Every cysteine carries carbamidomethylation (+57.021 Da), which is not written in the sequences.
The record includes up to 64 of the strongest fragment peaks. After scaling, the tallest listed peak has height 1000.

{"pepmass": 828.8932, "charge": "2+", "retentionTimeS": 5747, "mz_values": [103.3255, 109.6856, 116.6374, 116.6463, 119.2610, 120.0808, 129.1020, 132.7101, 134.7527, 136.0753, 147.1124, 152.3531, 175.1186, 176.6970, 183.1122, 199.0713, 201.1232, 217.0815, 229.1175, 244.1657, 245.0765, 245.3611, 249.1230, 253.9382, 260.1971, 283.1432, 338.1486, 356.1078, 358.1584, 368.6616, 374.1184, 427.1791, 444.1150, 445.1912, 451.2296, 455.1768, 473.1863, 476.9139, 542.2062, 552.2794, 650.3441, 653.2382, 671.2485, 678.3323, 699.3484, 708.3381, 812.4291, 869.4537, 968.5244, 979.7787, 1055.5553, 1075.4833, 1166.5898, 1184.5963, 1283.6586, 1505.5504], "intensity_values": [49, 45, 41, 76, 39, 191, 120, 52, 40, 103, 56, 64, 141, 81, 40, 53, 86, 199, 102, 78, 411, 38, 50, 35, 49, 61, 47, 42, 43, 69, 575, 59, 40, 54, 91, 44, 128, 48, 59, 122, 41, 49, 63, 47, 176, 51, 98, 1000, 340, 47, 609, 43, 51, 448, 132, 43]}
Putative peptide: DEEVESVGLFTLM[Dioxidation]R
Posterior probability: 0.90
Modifications: dioxidation on M13
Chemical formula: C70H113N17O27S
Calculated mass: 1655.7713 Da
Error: +0.4 ppm
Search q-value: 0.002
Species: Stylophora pistillata
Residues the ladder does not order: D1-E2
Peak annotations:
| m/z | ion |
|---|---|
| 120.0808 | imm F |
| 175.1186 | y1 |
| 201.1232 | internal EV-CO |
| 217.0815 | a2 |
| 229.1175 | internal EV |
| 245.0765 | b2 |
| 249.1230 | internal FT |
| 338.1486 | y2 |
| 356.1078 | b3-H2O |
| 358.1584 | internal EEV |
| 374.1184 | b3 |
| 445.1912 | a4 |
| 451.2296 | y3 |
| 455.1768 | b4-H2O |
| 473.1863 | b4 |
| 552.2794 | y4 |
| 671.2485 | b6-H2O |
| 699.3484 | y5 |
| 812.4291 | y6 |
| 869.4537 | y7 |
| 968.5244 | y8 |
| 1055.5553 | y9 |
| 1166.5898 | y10-H2O |
| 1184.5963 | y10 |
| 1283.6586 | y11 |

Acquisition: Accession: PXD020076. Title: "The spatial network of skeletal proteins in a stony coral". Sample species: Stylophora pistillata. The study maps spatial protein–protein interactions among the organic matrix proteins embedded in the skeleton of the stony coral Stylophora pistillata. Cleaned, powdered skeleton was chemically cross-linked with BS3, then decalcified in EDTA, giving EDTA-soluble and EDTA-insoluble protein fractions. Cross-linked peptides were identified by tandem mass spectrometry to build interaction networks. Experimental condition: material: skeleton (cleaned skeletal powder); treatment: BS3 cross-linking; extract: EDTA-soluble skeletal organic matrix. Digestion enzyme: trypsin. The data come from Q Exactive HF.